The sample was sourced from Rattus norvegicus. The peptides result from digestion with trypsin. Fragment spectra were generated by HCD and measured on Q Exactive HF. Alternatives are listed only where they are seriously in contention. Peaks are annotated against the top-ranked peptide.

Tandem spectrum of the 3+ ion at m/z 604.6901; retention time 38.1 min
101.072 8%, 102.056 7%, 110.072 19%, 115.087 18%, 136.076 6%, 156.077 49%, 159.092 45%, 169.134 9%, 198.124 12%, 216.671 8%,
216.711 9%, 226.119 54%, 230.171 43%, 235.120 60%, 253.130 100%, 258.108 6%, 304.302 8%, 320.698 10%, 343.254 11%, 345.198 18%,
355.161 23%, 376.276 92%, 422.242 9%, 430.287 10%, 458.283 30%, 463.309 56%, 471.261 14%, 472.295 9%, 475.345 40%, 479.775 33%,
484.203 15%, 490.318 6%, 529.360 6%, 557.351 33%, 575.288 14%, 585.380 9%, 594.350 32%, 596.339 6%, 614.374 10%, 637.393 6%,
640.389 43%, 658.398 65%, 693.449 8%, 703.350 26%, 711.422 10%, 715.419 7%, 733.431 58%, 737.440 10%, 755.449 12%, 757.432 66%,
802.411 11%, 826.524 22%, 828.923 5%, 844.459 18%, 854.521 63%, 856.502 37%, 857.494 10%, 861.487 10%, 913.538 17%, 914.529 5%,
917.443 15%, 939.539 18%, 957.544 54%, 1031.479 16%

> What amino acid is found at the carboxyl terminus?
Lysine, K.

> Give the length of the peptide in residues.
12 residues long.

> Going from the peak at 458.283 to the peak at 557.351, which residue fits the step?
The gap equals 99.068 and corresponds to valine (V), which has a residue mass of 99.068.

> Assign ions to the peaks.
376.276: y1 +K(+229.16), 475.345: y2 +V, 733.431: y4 +EE, 861.487: y5 +Q, 479.775: y6 2+ +P, 345.198: b1 +(+229.16)-D, 458.283: b2 +I, 557.351: b3 +V, 658.398: b4 +T, 755.449: b5 +P, 854.521: b6 +V, 715.419: y4-H2O, 844.459: y5-NH3, 422.242: y5-H2O 2+, 471.261: y6-NH3 2+, 640.389: b4-H2O, 737.440: b5-H2O, 430.287: a2, 529.360: a3, 826.524: a6, 355.161: int. PQE, 484.203: int. PQEE, 101.072: imm Q, 102.056: imm E, 230.171: cleaved tag

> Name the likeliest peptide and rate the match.
(+229.16)-DIVTPVPQEEVK(+229.16) - confident

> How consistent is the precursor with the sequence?
The mass error is +2.1 ppm, as the calculated m/z is 604.6888.

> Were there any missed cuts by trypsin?
No missed cleavages.